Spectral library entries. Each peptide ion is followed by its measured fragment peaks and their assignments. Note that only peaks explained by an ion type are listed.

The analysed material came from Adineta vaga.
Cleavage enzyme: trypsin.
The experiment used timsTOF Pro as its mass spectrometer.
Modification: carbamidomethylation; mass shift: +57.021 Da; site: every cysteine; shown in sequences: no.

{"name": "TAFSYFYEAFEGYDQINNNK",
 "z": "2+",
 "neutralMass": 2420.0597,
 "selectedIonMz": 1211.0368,
 "msms": [[389.184, 144, "b4-H2O"], [407.192, 436, "b4"], [474.200, 285, "int(YFY)"], [489.242, 1000, "y4"], [552.253, 387, "b5-H2O"], [570.258, 379, "b5"], [602.329, 193, "y5"], [699.306, 302, "b6-H2O"], [717.327, 283, "b6"], [730.382, 331, "y6"], [845.406, 685, "y7"], [862.378, 131, "b7-H2O"], [880.382, 306, "b7"], [1008.471, 281, "y8"], [1009.433, 410, "b8"], [1065.492, 706, "y9"], [1080.462, 532, "b9"], [1124.987, 137, "y18++"], [1194.537, 437, "y10"], [1202.529, 156, "precursor-NH3++"], [1341.622, 170, "y11"], [1412.641, 159, "y12"]]}
Match probability: 99%

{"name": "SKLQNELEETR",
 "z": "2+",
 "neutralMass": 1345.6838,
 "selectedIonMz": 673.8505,
 "msms": [[216.134, 90, "b2"], [276.167, 191, "y2"], [311.209, 267, "b3-H2O"], [329.220, 246, "b3"], [405.210, 233, "y3"], [440.251, 84, "b4-NH3"], [457.276, 103, "b4"], [485.237, 55, "int(LQNE)"], [534.252, 298, "y4"], [554.294, 85, "b5-NH3"], [557.772, 67, "y9-NH3++"], [566.292, 69, "y9++"], [566.789, 90, "y9++ M+1"], [571.316, 62, "b5"], [621.823, 61, "y10-NH3++"], [630.335, 292, "y10++"], [647.335, 526, "y5"], [664.843, 127, "precursor-H2O++"], [665.341, 401, "precursor-NH3++"], [683.334, 93, "b6-NH3"], [700.360, 81, "b6"], [758.378, 46, "y6-H2O"], [776.381, 351, "y6"], [813.448, 84, "b7"], [872.401, 49, "y7-H2O"], [873.398, 108, "y7-NH3"], [890.422, 878, "y7"], [925.471, 53, "b8-NH3"], [1000.469, 81, "y8-H2O"], [1001.457, 265, "y8-NH3"], [1018.480, 1000, "y8"], [1071.531, 93, "b9"], [1114.539, 68, "y9-NH3"], [1131.562, 710, "y9"]]}
Match probability: 99%

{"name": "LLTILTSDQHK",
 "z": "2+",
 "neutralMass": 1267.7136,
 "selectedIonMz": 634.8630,
 "msms": [[199.184, 50, "a2"], [227.176, 45, "b2"], [284.172, 44, "y2"], [310.213, 147, "b3-H2O"], [328.225, 161, "b3"], [412.231, 90, "y3"], [413.312, 78, "a4"], [414.714, 62, "y7++"], [423.299, 81, "b4-H2O"], [441.313, 83, "b4"], [471.253, 54, "y8++"], [521.781, 82, "y9++"], [527.258, 47, "y4"], [578.326, 64, "y10++"], [614.290, 241, "y5"], [625.861, 86, "precursor-H2O++"], [697.325, 88, "y6-H2O"], [715.338, 722, "y6"], [810.418, 152, "y7-H2O"], [828.421, 1000, "y7"], [941.503, 374, "y8"], [1025.531, 48, "y9-NH3"], [1042.554, 486, "y9"], [1137.628, 53, "y10-H2O"]]}
Match probability: 99%

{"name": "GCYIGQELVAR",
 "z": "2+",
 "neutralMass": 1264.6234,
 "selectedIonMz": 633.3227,
 "msms": [[218.058, 30, "b2"], [246.159, 21, "y2"], [381.125, 58, "b3"], [437.188, 22, "int(CYI)"], [458.312, 42, "y4"], [587.348, 58, "y5"], [715.410, 94, "y6"], [755.409, 65, "y7-NH3"], [772.432, 1000, "y7"], [868.498, 26, "y8-NH3"], [885.520, 448, "y8"], [1020.472, 22, "b9"], [1031.543, 20, "y9-NH3"], [1048.577, 303, "y9"]]}
Match probability: 99%

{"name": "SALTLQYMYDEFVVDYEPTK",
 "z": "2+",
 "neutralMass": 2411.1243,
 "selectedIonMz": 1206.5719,
 "msms": [[345.213, 661, "y3"], [355.196, 354, "b4-H2O"], [373.209, 421, "b4"], [456.249, 181, "y4-H2O"], [458.299, 159, "a5"], [468.282, 628, "b5-H2O"], [474.256, 416, "y4"], [486.292, 492, "b5"], [596.341, 338, "b6-H2O"], [614.354, 757, "b6"], [637.319, 340, "y5"], [749.422, 160, "a7"], [752.347, 957, "y6"], [759.404, 440, "b7-H2O"], [777.415, 1000, "b7"], [851.415, 576, "y7"], [890.446, 252, "b8-H2O"], [908.456, 546, "b8"], [950.480, 339, "y8"], [1070.992, 127, "y17++"], [1097.548, 326, "y9"], [1198.061, 431, "precursor-NH3++"], [1226.599, 144, "y10"], [1341.617, 254, "y11"]]}
Match probability: 99%